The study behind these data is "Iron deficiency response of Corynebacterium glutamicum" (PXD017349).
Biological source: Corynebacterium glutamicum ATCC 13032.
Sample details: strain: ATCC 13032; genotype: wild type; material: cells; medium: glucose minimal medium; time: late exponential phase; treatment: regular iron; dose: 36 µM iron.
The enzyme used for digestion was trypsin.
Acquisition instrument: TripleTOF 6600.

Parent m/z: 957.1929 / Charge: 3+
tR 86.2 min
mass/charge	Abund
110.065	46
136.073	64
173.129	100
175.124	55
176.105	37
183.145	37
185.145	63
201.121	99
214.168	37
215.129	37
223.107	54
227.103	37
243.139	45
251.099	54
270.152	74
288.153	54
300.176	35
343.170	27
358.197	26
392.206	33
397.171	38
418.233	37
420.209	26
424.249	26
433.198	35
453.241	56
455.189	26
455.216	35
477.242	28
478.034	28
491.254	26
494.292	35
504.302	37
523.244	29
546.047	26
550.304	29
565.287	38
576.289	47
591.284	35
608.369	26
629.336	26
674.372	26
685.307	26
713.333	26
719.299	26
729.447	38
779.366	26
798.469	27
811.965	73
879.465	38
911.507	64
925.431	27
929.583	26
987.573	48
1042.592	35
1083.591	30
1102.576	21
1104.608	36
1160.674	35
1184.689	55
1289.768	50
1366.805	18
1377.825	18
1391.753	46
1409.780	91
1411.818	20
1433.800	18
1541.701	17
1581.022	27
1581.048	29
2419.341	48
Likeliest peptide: SISYVLVEQLDGRPEPVTLELITAAR (prob. 90%)
Modified residues: none
Share of listed intensity explained: 26%
Protein match: Electron transfer flavoprotein alpha-subunit (Cgl1231, Q8NR33)
Protein positions: 2-27
Species: Corynebacterium glutamicum
Order not shown by the fragments: V5-D11, G12-R13, P14-V17, T18-I22, T23-R26
Matched peaks: 173.13 a2; 201.12 b2; 1409.78 y13; 811.97 y15(2+); 136.07 immonium Y; 288.15 b3; 987.57 y9; 2419.34 y22; 1391.75 y25(2+); 418.23 y4; 433.20 b4-18; 494.29 y9(2+)